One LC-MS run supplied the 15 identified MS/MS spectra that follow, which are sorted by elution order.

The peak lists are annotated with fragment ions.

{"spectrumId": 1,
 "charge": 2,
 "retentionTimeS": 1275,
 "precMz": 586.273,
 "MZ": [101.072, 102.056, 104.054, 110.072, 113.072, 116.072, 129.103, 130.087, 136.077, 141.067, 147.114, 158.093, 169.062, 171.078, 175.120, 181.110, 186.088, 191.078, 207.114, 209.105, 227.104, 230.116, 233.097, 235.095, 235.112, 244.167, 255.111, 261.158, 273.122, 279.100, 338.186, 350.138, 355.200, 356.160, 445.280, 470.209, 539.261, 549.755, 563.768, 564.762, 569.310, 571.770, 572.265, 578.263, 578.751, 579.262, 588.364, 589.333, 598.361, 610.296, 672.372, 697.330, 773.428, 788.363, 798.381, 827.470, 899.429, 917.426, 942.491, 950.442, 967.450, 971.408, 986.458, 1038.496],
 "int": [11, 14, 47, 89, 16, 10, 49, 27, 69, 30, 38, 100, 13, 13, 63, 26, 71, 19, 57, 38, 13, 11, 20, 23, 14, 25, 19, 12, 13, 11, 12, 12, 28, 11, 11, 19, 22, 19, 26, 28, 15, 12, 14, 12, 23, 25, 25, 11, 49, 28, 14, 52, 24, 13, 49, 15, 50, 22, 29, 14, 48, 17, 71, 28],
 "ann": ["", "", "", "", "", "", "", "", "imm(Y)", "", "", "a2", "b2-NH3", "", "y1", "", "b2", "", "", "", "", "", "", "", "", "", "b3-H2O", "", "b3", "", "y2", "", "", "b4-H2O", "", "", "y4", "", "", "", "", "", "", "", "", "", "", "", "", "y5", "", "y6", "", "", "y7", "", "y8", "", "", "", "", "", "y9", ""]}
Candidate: NASTTSASNYR
P(correct): 99%
Formula: C46H74N16O20 | Calculated mass: 1170.5265 Da | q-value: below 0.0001 | Residues the ladder does not order: N1-A2, S8-N9

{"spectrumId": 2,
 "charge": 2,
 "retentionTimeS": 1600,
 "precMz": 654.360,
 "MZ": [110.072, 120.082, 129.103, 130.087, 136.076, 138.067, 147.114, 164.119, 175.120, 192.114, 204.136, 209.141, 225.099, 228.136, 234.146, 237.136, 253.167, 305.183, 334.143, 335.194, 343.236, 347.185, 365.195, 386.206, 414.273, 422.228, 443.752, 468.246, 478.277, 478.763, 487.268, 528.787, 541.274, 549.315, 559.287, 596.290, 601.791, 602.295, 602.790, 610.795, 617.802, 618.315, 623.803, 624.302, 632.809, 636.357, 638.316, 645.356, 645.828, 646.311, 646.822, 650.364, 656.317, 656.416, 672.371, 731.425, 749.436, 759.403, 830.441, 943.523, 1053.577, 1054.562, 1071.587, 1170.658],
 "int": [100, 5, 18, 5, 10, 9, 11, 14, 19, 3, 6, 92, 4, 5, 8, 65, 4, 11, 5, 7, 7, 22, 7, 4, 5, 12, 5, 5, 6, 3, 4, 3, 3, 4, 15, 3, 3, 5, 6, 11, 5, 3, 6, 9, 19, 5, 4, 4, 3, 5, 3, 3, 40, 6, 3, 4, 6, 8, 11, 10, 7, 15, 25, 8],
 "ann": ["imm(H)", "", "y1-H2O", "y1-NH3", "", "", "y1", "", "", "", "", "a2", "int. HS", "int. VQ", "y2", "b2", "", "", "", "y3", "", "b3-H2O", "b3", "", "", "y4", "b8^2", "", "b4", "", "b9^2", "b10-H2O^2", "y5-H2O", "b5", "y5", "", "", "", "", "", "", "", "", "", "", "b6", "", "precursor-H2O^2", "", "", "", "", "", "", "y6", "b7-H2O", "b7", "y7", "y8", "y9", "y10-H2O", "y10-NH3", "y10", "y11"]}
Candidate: HVQLASLHSTSK
P(correct): 99%
Formula: C56H94N18O18 | Calculated mass: 1306.6993 Da | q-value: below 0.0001 | Residues the ladder does not order: none

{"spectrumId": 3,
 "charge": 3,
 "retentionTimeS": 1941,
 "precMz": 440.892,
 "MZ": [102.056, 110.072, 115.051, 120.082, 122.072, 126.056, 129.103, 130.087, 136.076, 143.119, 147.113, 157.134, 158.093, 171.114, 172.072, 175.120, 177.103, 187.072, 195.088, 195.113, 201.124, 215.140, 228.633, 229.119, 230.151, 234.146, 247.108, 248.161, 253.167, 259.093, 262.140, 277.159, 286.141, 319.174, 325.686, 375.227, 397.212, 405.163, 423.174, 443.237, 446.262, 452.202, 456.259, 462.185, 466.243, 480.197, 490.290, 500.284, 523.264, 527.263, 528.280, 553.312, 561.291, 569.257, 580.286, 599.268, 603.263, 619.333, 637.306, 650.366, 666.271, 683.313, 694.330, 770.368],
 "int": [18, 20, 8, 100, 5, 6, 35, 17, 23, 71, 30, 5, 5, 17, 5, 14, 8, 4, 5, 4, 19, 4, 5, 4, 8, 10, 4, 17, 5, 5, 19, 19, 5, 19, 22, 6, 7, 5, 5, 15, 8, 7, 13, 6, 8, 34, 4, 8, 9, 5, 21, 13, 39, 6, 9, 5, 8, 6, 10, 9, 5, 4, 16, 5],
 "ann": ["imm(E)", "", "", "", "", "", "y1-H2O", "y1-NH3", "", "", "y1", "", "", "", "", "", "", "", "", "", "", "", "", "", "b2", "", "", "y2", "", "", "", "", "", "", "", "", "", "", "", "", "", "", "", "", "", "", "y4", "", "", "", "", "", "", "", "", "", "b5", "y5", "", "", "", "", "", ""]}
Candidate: TKEEDVEEITK
P(correct): 90%
Formula: C55H93N13O24 | Calculated mass: 1319.6456 Da | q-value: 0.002 | Residues the ladder does not order: T1-K2, E3-D5, E8-I9
Probable second peptide in the scan: HGGGGGGFGGGGFGSR, 3+, precursor 440.87. Ions: y1 175.120, b2 195.088, y3 319.174, b6 423.174, y4 466.243, b7 480.197, y5 523.264, y6 580.286, y7 637.306, y8 694.330

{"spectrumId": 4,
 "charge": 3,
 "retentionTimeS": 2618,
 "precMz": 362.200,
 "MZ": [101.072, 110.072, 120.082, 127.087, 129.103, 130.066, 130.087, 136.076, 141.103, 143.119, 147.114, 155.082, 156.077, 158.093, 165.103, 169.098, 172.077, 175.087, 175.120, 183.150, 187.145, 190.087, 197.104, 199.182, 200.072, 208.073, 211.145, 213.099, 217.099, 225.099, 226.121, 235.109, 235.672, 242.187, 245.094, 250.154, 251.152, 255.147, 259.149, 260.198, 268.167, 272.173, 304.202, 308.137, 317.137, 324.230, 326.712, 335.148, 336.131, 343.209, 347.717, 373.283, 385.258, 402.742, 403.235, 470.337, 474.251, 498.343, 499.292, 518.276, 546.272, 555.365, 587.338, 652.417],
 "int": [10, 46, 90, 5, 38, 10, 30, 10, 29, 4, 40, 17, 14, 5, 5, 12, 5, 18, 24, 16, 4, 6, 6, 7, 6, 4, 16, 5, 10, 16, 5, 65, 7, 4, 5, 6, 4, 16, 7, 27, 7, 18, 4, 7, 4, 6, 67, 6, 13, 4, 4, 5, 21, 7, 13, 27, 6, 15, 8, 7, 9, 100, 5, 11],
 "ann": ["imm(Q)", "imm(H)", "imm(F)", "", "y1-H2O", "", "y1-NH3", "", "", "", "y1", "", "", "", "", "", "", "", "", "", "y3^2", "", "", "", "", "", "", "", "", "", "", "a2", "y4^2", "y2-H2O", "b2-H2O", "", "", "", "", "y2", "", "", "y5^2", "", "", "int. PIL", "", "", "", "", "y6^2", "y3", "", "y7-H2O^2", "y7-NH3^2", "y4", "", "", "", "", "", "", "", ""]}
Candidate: DFQSHPILK
P(correct): 99%
Formula: C50H77N13O14 | Calculated mass: 1083.5713 Da | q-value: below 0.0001 | Residues the ladder does not order: D1-Q3

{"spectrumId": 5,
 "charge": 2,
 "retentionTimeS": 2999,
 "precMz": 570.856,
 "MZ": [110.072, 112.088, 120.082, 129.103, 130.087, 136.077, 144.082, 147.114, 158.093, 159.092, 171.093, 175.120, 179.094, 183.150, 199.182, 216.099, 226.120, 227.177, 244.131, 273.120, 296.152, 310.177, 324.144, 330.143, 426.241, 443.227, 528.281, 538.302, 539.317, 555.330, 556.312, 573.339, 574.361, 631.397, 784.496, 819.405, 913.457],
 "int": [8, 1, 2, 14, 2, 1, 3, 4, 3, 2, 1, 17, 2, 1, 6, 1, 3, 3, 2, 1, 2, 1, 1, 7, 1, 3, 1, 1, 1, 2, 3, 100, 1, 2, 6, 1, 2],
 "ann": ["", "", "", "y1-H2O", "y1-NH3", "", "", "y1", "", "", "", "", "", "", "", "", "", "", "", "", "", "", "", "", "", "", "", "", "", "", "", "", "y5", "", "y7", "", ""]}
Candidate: LDKPISQLVK
P(correct): 90%
Formula: C52H93N13O15 | Calculated mass: 1139.6914 Da | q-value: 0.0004 | Residues the ladder does not order: L1-K3, P4-I5, S6-V9

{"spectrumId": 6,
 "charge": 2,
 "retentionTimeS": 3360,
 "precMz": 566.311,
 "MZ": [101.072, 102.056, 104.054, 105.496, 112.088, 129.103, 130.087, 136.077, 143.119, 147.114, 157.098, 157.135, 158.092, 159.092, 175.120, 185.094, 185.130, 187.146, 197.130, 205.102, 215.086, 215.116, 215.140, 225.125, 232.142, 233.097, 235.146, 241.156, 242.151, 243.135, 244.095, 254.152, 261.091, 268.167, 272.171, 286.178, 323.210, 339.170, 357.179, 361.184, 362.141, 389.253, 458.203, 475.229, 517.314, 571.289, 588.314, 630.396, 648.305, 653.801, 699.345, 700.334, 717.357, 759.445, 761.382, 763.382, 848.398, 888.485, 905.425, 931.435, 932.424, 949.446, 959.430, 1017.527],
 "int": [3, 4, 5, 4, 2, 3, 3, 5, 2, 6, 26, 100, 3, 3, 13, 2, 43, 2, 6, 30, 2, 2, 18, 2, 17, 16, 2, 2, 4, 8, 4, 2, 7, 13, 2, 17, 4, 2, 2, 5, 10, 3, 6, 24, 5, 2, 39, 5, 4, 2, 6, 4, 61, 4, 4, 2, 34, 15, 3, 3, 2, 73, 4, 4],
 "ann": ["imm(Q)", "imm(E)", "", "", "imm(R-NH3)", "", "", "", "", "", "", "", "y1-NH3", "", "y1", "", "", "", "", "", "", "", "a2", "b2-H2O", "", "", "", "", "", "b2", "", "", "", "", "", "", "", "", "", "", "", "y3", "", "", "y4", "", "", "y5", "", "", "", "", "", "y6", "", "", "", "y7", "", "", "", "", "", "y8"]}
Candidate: LEEELQTIR isolated at M+1
P(correct): 90%
Formula: C48H83N13O18 | Calculated mass: 1129.5979 Da | Residues the ladder does not order: T7-I8
Probable second peptide in the scan: AITMEINEGR, 2+, precursor 567.29. Ions: b2 185.130, y2 232.142, b3 286.178, y3 361.184, y4 475.229, y5 588.314, y6 717.357, y7 848.398, y8 949.446

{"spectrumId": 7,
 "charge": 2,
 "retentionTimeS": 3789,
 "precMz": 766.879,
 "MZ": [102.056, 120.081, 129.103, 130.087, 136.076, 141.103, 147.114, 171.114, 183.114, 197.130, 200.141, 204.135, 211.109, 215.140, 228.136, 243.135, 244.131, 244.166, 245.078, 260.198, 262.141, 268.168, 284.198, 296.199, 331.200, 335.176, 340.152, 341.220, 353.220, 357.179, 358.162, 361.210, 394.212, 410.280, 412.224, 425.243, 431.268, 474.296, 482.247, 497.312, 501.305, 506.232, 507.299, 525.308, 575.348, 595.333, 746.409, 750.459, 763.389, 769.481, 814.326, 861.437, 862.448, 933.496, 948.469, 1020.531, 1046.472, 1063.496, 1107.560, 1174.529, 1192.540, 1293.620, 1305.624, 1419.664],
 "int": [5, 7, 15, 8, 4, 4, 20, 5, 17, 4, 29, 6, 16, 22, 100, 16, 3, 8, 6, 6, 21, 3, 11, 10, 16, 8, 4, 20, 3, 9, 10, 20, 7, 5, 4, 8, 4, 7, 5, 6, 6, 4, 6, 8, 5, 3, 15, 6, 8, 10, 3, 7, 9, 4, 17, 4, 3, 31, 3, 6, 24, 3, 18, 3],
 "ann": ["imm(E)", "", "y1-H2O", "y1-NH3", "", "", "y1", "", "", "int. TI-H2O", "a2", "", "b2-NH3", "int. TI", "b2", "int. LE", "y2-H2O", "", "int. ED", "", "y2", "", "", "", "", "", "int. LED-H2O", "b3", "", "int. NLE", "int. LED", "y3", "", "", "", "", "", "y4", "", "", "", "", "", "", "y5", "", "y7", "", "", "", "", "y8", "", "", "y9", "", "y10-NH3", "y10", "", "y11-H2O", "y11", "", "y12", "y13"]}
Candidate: INLEDSDGNTIVDK
P(correct): 99%
Formula: C63H105N17O27 | Calculated mass: 1531.7366 Da | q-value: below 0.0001 | Residues the ladder does not order: G8-N9

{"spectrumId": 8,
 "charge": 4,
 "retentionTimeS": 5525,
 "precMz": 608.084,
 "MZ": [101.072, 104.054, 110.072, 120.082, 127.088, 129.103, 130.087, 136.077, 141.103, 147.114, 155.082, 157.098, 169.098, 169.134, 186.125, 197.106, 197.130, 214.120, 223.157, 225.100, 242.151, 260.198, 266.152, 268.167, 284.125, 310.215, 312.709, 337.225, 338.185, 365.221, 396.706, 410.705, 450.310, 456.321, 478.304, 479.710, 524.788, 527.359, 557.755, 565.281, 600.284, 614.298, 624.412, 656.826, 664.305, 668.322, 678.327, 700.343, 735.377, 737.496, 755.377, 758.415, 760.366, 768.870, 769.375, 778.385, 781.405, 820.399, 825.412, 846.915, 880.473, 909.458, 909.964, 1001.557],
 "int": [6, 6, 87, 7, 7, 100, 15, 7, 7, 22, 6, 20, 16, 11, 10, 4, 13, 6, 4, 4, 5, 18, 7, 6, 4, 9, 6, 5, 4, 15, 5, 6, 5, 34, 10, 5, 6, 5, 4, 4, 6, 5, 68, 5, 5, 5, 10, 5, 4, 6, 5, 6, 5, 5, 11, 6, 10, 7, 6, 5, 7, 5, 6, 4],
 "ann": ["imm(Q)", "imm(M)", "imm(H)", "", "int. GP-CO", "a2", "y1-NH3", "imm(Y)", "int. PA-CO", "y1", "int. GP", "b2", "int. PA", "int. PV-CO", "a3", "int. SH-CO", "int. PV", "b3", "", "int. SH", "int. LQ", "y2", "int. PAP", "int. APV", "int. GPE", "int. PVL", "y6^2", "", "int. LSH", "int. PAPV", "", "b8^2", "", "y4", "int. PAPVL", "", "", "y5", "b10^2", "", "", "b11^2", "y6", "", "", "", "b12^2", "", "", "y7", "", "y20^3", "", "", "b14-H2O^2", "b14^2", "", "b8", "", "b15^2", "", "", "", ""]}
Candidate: GVGPEKDHMYLQLSHIPAPVLK
P(correct): 99%
Formula: C111H177N29O30S | Calculated mass: 2428.2937 Da | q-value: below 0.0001 | Residues the ladder does not order: G1-V2, P4-H8, M9-Y10, L13-S14, P19-V20

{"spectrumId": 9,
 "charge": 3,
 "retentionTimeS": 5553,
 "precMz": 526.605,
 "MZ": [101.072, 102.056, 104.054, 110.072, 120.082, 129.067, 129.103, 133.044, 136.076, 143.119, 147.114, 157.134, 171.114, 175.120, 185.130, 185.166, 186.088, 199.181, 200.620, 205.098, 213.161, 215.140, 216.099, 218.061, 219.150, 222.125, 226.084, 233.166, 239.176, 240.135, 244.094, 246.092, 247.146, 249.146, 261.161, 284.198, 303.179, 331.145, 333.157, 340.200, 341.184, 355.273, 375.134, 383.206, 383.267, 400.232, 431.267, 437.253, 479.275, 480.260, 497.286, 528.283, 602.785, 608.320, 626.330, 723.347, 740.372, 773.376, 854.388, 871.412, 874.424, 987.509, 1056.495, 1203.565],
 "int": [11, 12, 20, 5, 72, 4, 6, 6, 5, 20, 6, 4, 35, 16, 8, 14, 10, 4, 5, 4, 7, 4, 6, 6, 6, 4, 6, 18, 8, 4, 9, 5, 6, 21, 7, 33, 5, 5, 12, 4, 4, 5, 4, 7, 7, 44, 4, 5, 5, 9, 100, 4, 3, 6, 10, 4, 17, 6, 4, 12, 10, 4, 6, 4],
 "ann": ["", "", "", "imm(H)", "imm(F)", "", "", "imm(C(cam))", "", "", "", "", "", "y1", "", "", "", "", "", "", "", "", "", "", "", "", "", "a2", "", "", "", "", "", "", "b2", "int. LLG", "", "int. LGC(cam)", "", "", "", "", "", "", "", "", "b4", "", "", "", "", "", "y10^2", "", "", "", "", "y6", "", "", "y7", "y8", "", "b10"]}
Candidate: FLLGC(cam)LTTC(cam)HSLR
P(correct): 99%
Formula: C68H112N20O19S2 | Calculated mass: 1576.7854 Da | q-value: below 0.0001 | Residues the ladder does not order: F1-L2, T8-H10, S11-L12

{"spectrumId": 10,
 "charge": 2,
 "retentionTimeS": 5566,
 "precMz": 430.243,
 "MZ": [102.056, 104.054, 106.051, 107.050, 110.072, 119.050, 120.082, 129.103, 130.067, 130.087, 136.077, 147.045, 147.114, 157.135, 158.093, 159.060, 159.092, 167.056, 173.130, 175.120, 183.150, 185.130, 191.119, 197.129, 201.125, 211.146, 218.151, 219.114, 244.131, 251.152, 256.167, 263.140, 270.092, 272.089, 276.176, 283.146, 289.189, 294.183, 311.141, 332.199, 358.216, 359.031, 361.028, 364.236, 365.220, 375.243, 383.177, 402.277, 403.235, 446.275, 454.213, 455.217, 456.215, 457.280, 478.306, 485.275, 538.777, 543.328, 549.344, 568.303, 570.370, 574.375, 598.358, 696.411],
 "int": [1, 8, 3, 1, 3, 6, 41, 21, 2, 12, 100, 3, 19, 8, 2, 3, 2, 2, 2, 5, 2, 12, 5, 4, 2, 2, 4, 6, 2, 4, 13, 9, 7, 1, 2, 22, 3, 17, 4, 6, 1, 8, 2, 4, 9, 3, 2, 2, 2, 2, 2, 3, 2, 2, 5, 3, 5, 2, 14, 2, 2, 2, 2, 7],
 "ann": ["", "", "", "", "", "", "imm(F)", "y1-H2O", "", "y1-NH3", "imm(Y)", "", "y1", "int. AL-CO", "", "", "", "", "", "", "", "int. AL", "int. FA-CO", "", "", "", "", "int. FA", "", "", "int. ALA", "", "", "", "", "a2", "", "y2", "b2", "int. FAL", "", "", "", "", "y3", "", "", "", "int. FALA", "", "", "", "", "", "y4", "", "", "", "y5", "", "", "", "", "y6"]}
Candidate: YFALAFK
P(correct): 99%
Formula: C45H62N8O9 | Calculated mass: 858.4640 Da | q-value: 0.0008 | Residues the ladder does not order: none

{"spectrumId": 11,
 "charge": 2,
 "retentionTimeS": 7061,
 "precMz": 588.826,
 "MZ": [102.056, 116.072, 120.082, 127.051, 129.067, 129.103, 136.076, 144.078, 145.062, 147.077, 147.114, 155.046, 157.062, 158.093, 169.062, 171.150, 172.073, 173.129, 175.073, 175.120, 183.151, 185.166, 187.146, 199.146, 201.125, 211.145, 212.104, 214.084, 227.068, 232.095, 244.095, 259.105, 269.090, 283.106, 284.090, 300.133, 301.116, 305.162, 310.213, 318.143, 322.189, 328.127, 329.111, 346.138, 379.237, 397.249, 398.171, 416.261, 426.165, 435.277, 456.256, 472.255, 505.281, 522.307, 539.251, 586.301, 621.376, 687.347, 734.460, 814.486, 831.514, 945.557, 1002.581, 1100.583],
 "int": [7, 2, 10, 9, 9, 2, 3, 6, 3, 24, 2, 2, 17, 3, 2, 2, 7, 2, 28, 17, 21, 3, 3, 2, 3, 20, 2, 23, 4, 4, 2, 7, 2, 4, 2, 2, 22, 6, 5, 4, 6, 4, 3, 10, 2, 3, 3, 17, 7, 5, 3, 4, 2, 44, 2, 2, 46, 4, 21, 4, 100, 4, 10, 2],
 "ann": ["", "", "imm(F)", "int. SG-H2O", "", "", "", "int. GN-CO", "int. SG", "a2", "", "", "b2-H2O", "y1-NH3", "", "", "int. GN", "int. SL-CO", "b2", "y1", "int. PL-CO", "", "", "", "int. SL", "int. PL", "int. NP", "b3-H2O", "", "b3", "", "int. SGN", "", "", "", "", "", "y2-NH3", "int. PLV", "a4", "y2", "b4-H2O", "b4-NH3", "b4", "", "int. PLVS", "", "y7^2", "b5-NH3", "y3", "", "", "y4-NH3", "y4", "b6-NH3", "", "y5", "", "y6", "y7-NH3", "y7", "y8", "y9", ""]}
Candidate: SSGNPLVSLFR
P(correct): 99%
Formula: C52H85N15O16 | Calculated mass: 1175.6299 Da | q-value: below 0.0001 | Residues the ladder does not order: none

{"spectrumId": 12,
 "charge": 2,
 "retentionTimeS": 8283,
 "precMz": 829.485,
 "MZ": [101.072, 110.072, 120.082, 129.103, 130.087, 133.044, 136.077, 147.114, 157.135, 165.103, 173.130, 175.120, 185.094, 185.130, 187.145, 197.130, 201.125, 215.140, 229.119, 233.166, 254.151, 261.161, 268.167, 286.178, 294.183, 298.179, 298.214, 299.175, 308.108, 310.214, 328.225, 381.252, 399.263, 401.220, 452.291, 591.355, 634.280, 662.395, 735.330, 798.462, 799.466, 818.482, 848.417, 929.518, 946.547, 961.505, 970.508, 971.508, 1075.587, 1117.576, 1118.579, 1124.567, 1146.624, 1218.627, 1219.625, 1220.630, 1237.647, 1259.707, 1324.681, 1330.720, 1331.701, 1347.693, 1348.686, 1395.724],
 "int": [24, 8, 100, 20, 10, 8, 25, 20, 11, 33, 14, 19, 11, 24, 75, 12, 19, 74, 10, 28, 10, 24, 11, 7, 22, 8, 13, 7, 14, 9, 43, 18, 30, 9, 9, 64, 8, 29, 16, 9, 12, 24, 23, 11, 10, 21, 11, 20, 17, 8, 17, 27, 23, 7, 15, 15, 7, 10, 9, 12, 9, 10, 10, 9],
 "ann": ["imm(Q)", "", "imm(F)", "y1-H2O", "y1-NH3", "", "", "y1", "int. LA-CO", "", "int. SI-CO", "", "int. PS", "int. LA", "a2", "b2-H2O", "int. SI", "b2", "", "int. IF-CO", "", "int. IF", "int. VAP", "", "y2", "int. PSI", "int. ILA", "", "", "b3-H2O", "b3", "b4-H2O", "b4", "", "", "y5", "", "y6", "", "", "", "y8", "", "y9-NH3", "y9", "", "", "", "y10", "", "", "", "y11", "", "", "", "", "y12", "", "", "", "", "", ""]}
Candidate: TILALAEQGVAPSIFK
P(correct): 99%
Formula: C77H128N18O22 | Calculated mass: 1656.9451 Da | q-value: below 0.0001 | Residues the ladder does not order: T1-I2, G9-V10, P12-I14

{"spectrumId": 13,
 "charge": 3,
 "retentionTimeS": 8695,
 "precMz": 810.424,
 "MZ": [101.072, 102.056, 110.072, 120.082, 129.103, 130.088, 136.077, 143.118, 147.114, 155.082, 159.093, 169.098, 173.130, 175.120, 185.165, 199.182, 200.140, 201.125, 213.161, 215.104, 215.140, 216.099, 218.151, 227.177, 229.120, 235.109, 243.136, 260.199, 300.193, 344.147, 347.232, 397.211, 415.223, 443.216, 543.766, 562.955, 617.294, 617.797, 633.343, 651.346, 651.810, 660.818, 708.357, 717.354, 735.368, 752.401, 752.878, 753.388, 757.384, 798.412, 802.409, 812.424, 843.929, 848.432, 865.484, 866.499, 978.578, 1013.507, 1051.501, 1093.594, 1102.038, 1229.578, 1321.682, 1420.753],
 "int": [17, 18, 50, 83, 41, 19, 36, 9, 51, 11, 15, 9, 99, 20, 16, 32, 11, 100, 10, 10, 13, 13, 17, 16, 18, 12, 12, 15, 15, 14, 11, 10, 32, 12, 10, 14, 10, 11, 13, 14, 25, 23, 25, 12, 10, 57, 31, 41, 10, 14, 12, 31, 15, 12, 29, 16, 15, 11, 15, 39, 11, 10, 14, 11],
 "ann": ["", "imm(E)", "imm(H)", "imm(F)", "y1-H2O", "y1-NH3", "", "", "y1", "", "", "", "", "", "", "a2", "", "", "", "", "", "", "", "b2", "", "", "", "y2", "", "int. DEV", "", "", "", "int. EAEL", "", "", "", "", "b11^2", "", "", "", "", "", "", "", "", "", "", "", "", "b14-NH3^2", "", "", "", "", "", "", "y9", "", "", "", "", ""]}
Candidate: ILSTKDEVLHEIFDEAEAELK
P(correct): 90%
Formula: C108H173N25O38 | Calculated mass: 2428.2373 Da | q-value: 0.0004 | Residues the ladder does not order: S3-E11, F13-E19

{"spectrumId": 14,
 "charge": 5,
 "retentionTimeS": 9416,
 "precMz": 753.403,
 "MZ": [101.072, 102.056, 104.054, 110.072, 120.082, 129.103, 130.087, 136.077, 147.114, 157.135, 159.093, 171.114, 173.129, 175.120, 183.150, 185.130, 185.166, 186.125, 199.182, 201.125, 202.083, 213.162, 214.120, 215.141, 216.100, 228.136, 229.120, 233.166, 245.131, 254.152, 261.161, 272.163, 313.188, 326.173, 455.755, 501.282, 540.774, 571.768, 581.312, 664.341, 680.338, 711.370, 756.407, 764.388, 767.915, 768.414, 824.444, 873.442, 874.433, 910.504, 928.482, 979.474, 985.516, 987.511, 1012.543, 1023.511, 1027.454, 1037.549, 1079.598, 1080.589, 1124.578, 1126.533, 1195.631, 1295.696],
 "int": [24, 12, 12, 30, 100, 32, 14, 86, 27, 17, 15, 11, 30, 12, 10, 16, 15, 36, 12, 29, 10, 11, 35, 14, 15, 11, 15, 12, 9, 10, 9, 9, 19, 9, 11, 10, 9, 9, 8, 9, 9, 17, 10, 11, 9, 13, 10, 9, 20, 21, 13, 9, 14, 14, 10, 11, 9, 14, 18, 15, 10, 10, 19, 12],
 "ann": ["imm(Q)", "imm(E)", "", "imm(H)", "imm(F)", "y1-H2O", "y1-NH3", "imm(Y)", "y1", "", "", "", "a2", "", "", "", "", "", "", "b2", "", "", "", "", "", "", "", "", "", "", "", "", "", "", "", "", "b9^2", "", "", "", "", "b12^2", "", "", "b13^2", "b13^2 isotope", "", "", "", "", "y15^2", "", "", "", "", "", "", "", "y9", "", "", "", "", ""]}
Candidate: LSQELEKDHLIDLIFLDTLYHFPQTHELVQK
P(correct): 90%
Formula: C174H268N42O51 | Calculated mass: 3761.9669 Da | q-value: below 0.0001 | Residues the ladder does not order: L1-S2, Q3-H9, L10-D12, I14-L16, D17-F22, P23-Q30

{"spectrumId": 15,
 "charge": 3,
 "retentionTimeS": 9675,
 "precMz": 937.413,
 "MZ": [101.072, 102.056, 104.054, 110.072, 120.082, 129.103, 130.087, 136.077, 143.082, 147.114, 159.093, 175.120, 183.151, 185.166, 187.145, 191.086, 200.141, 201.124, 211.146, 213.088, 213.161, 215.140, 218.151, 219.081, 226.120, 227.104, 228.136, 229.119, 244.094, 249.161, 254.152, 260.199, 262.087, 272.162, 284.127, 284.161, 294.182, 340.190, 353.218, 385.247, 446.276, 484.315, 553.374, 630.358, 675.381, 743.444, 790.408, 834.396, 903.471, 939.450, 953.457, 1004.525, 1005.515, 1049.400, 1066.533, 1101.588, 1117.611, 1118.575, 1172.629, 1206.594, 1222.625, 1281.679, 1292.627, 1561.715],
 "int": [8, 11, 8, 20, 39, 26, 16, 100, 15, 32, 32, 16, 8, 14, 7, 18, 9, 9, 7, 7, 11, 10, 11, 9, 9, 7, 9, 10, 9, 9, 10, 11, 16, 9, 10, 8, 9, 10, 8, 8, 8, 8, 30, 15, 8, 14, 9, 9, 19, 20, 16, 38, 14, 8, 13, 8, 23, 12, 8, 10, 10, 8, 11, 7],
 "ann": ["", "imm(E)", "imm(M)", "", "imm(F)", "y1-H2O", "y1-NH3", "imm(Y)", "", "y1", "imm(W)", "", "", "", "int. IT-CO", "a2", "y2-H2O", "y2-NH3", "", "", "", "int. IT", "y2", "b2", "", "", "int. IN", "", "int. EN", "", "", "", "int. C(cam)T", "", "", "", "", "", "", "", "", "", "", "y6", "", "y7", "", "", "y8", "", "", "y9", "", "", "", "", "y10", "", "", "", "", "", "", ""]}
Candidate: SMENEC(cam)TEFWDTYITC(cam)INANLAK
P(correct): 90%
Formula: C120H180N30O42S3 | Calculated mass: 2809.2034 Da | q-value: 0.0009 | Residues the ladder does not order: S1-M2, E3-Y13, N18-L21

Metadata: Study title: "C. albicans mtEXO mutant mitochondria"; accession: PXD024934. Taxon: Candida albicans. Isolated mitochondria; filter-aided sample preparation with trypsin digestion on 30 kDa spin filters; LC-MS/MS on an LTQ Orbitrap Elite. Recorded for this sample: material: isolated mitochondria; extract: FASP trypsin digest. Peptides were generated by digestion with trypsin. The spectra come from LTQ Orbitrap Elite, and fragmentation was by HCD.